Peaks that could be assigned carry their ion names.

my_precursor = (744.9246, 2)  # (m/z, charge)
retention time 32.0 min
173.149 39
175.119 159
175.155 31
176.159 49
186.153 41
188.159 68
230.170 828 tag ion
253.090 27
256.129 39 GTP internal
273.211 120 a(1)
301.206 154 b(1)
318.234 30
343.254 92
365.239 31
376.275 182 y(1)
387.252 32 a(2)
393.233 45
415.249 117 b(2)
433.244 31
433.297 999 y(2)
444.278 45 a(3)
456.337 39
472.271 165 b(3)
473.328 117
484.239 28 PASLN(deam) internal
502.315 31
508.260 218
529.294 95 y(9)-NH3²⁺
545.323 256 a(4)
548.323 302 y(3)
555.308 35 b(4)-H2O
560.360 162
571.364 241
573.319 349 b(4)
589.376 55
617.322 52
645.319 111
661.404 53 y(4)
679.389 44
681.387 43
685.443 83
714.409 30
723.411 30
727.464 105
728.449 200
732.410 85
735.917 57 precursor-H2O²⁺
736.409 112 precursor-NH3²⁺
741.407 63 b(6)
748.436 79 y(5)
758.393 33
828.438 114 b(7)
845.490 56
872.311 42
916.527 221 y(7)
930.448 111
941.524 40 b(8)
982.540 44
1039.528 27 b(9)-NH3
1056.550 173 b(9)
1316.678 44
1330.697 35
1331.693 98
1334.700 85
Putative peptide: (tmt)-ANGTPASLN(deam)GK(tmt)
P(correct): 99%
Precursor mass error: -0.2 ppm
Backbone bonds with an ion: 9 of 10
Protein's organism: Mus musculus
Measured neutral mass: 1487.835 Da

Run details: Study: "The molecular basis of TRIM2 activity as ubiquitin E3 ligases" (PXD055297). Species listed for the study: Homo sapiens and Mus musculus. Conditions of this sample: method: TMT isobaric labelling, high pH reversed-phase fractionation, nanoLC-MS/MS DDA; fraction: fraction 10. The digest was prepared with trypsin. The fragments were produced by HCD.